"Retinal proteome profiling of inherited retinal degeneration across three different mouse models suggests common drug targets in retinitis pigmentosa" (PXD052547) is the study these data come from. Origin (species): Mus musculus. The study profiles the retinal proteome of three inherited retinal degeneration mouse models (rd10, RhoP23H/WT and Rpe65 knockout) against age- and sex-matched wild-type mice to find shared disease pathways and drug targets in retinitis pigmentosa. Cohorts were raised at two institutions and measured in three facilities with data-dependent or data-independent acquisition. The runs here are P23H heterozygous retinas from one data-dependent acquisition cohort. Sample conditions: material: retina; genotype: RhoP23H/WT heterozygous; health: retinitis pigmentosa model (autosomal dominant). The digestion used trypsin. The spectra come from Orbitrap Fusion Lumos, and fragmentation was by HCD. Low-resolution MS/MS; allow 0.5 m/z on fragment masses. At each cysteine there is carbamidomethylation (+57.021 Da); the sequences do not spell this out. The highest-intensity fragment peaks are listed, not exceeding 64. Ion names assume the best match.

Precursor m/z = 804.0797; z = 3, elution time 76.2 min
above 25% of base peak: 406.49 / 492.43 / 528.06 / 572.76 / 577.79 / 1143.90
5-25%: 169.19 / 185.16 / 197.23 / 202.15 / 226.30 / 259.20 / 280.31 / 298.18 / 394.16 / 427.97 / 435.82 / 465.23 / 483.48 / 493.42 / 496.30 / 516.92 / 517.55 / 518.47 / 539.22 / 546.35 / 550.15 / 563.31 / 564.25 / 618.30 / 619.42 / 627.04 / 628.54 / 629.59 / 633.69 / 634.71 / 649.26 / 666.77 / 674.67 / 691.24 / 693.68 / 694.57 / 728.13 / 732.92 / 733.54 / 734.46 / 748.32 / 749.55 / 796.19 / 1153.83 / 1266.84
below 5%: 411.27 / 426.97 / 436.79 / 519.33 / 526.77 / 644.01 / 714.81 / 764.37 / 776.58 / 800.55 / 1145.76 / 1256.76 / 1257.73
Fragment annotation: b2-17 185.16, b2 202.15, b3 259.20, b4 406.49, b10^2 435.82, b11^2 492.43, y4 517.55, b12^2 528.06, y10^2 572.76, y5 618.30, y5 isotope 619.42, b14^2 633.69, y6 733.54, y6 isotope 734.46, y10 1143.90, b13 1153.83, y11 1256.76, b14 1266.84
Suggested sequence: NSGM(ox)PPGAAAIAVLPVTLDTPMNR picked at isotope +1 - 70%; something unlisted - 30%
Measured neutral mass: 2409.217 Da (M+1 peak)